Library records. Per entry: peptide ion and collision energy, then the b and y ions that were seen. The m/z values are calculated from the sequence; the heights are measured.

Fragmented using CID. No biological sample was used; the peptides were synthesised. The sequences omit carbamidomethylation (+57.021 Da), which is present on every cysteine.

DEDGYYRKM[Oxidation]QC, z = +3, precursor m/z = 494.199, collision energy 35
BEGIN PEAKS
* mz 683.282 abund 2 (y10(2+))
* mz 651.775 abund 1 (b10(2+))
* mz 618.760 abund 100 (y9(2+))
* mz 561.247 abund 23 (y8(2+))
* mz 532.736 abund 5 (y7(2+))
* mz 451.205 abund 10 (y6(2+))
* mz 450.180 abund 1 (b7(2+))
* mz 369.673 abund 1 (y5(2+))
* mz 360.104 abund 4 (b3)
* mz 245.077 abund 16 (b2)
END PEAKS

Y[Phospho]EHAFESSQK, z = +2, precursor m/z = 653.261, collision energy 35
BEGIN PEAKS
* mz 1159.409 abund 14 (b9)
* mz 1031.351 abund 2 (b8)
* mz 944.319 abund 7 (b7)
* mz 933.442 abund 18 (y8)
* mz 857.287 abund 46 (b6)
* mz 796.384 abund 64 (y7)
* mz 728.244 abund 20 (b5)
* mz 725.346 abund 65 (y6)
* mz 581.176 abund 37 (b4)
* mz 580.208 abund 1 (b9(2+))
* mz 578.278 abund 26 (y5)
* mz 531.746 abund 5 (y9(2+))
* mz 516.179 abund 2 (b8(2+))
* mz 510.138 abund 41 (b3)
* mz 472.663 abund 1 (b7(2+))
* mz 467.225 abund 100 (y8(2+))
* mz 449.235 abund 41 (y4)
* mz 373.080 abund 3 (b2)
* mz 362.203 abund 7 (y3)
* mz 275.171 abund 2 (y2)
END PEAKS

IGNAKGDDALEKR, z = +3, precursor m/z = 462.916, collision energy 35
BEGIN PEAKS
* mz 903.453 abund 2 (y8)
* mz 842.400 abund 4 (b9)
* mz 771.363 abund 8 (b8)
* mz 731.405 abund 2 (y6)
* mz 656.336 abund 6 (b7)
* mz 637.328 abund 100 (y12(2+))
* mz 616.378 abund 4 (y5)
* mz 608.818 abund 29 (y11(2+))
* mz 551.796 abund 1 (y10(2+))
* mz 545.341 abund 9 (y4)
* mz 542.767 abund 1 (b11(2+))
* mz 516.278 abund 2 (y9(2+))
* mz 484.288 abund 4 (b5)
* mz 452.230 abund 12 (y8(2+))
* mz 432.257 abund 14 (y3)
* mz 423.719 abund 1 (y7(2+))
* mz 421.704 abund 1 (b9(2+))
* mz 366.206 abund 21 (y6(2+))
* mz 308.692 abund 32 (y5(2+))
* mz 303.214 abund 11 (y2)
* mz 273.174 abund 5 (y4(2+))
* mz 242.648 abund 2 (b5(2+))
* mz 175.119 abund 3 (y1)
* mz 171.113 abund 3 (b2)
END PEAKS

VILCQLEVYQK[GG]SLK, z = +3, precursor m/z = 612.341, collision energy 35
BEGIN PEAKS
* mz 979.557 abund 2 (y7)
* mz 955.528 abund 2 (b8)
* mz 880.489 abund 4 (y6)
* mz 868.474 abund 10 (y13(2+))
* mz 856.460 abund 3 (b7)
* mz 811.932 abund 100 (y12(2+))
* mz 755.390 abund 16 (y11(2+))
* mz 744.898 abund 2 (b11(2+))
* mz 727.417 abund 1 (b6)
* mz 717.425 abund 3 (y5)
* mz 675.375 abund 3 (y10(2+))
* mz 589.367 abund 3 (y4)
* mz 554.803 abund 2 (y8(2+))
* mz 490.282 abund 3 (y7(2+))
* mz 440.748 abund 4 (y6(2+))
* mz 347.229 abund 2 (y3)
* mz 326.244 abund 2 (b3)
* mz 213.160 abund 6 (b2)
END PEAKS

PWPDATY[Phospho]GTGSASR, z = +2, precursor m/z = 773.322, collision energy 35
BEGIN PEAKS
* mz 1262.505 abund 100 (y12)
* mz 1165.452 abund 4 (y11)
* mz 1050.425 abund 17 (y10)
* mz 979.388 abund 10 (y9)
* mz 911.333 abund 2 (b7)
* mz 878.340 abund 6 (y8)
* mz 724.796 abund 14 (y13(2+))
* mz 668.304 abund 2 (b6)
* mz 635.311 abund 6 (y7)
* mz 631.756 abund 59 (y12(2+))
* mz 583.230 abund 1 (y11(2+))
* mz 578.289 abund 2 (y6)
* mz 567.256 abund 3 (b5)
* mz 496.219 abund 4 (b4)
* mz 477.242 abund 3 (y5)
* mz 420.220 abund 1 (y4)
* mz 333.188 abund 1 (y3)
* mz 284.139 abund 26 (b2)
END PEAKS

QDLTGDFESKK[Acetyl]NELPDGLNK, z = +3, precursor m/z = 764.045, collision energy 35
BEGIN PEAKS
* mz 1291.616 abund 1 (b11)
* mz 1169.616 abund 5 (y10)
* mz 1121.511 abund 6 (b10)
* mz 1081.534 abund 8 (y19(2+))
* mz 1072.511 abund 7 (b19(2+))
* mz 1024.021 abund 38 (y18(2+))
* mz 1015.489 abund 2 (b18(2+))
* mz 999.511 abund 15 (y9)
* mz 993.416 abund 3 (b9)
* mz 967.479 abund 47 (y17(2+))
* mz 958.947 abund 7 (b17(2+))
* mz 930.437 abund 5 (b16(2+))
* mz 916.955 abund 46 (y16(2+))
* mz 906.384 abund 4 (b8)
* mz 888.444 abund 27 (y15(2+))
* mz 885.468 abund 11 (y8)
* mz 872.923 abund 3 (b15(2+))
* mz 830.931 abund 39 (y14(2+))
* mz 824.397 abund 14 (b14(2+))
* mz 777.341 abund 2 (b7)
* mz 757.396 abund 6 (y13(2+))
* mz 756.425 abund 37 (y7)
* mz 703.333 abund 8 (b12(2+))
* mz 692.875 abund 30 (y12(2+))
* mz 649.359 abund 9 (y11(2+))
* mz 646.312 abund 5 (b11(2+))
* mz 643.341 abund 100 (y6)
* mz 630.273 abund 7 (b6)
* mz 585.312 abund 8 (y10(2+))
* mz 561.259 abund 2 (b10(2+))
* mz 546.288 abund 5 (y5)
* mz 515.246 abund 4 (b5)
* mz 500.259 abund 3 (y9(2+))
* mz 458.225 abund 3 (b4)
* mz 431.261 abund 19 (y4)
* mz 374.240 abund 2 (y3)
* mz 357.177 abund 7 (b3)
* mz 322.174 abund 3 (y6(2+))
* mz 273.648 abund 2 (y5(2+))
* mz 261.156 abund 3 (y2)
* mz 244.093 abund 5 (b2)
END PEAKS